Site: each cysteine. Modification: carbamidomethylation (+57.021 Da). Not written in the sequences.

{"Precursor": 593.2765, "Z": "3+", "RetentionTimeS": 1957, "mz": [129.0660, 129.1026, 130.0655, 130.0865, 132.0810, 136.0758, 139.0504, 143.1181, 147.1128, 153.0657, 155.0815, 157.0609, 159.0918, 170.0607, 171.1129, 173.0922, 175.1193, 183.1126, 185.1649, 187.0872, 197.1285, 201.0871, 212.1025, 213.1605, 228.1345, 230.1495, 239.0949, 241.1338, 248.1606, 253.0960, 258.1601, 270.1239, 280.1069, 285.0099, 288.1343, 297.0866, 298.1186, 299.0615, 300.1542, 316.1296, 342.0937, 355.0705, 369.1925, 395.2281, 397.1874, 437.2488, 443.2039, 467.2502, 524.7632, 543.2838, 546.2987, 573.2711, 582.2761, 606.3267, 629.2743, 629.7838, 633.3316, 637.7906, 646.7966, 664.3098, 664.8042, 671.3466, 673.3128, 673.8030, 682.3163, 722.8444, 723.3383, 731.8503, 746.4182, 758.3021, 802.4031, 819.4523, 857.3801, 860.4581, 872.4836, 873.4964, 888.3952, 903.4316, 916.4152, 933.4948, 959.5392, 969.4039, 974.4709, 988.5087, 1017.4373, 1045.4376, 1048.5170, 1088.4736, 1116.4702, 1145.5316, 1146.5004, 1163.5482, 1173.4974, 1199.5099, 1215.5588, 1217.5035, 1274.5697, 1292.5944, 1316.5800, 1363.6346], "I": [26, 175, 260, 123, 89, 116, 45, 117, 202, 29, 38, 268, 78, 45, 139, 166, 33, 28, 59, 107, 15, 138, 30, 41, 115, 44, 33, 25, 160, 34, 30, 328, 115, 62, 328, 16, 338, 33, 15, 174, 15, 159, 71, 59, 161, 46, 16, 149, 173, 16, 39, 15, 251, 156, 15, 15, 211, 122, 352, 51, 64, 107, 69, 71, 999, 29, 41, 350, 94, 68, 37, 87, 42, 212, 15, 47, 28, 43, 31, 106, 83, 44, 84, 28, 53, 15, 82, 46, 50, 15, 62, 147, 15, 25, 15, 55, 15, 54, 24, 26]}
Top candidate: EWVAEDDNGRPNFTK (0.99)
Chemical formula: C77H112N22O27; Calculated monoisotopic mass: 1776.8067 Da; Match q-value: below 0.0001; From protein: Ketol-acid reductoisomerase (NADP(+)) (ilvC, Q0RDI8); Location: 290-304; Precursor neutral mass: 1776.808 Da
Peaks accounted for: 129.10 = y1-18 | 130.09 = y1-17 | 143.12 = internal-VA-28 | 147.11 = y1 | 159.09 = imm. W | 171.11 = internal-VA | 173.09 = internal-AE-28 | 201.09 = internal-AE | 212.10 = internal-PN | 230.15 = y2-18 | 248.16 = y2 | 288.13 = a2 | 298.12 = b2-18 | 300.15 = internal-VAE | 316.13 = b2 | 395.23 = y3 | 397.19 = b3-18 | 443.20 = internal-DNGR | 467.25 = y8^2 | 524.76 = y9^2 | 573.27 = y10-18^2 | 582.28 = y10^2 | 606.33 = y5 | 637.79 = y11-18^2 | 646.80 = y11^2 | 673.31 = y12-18^2 | 673.80 = y12-17^2 | 682.32 = y12^2 | 722.84 = y13-18^2 | 723.34 = y13-17^2 | 731.85 = y13^2 | 819.45 = y7 | 933.49 = y8 | 1048.52 = y9 | 1145.53 = y10-18 | 1163.55 = y10 | 1274.57 = y11-18 | 1292.59 = y11 | 1363.63 = y12
Likely interfering peptide: GAVVNISSVNAR, charge 2, m/z 593.83; its peaks: 129.07 = b2 | 175.12 = y1 | 228.13 = b3 | 546.30 = y5 | 633.33 = y6 | 746.42 = y7 | 860.46 = y8

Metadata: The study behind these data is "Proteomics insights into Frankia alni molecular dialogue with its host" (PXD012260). The biological source of the sample is Frankia alni ACN14a. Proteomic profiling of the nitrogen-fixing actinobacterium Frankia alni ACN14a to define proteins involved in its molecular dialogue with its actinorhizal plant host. Recorded for this sample: strain: ACN14a. Proteins were digested with trypsin. The instrument used was Q Exactive.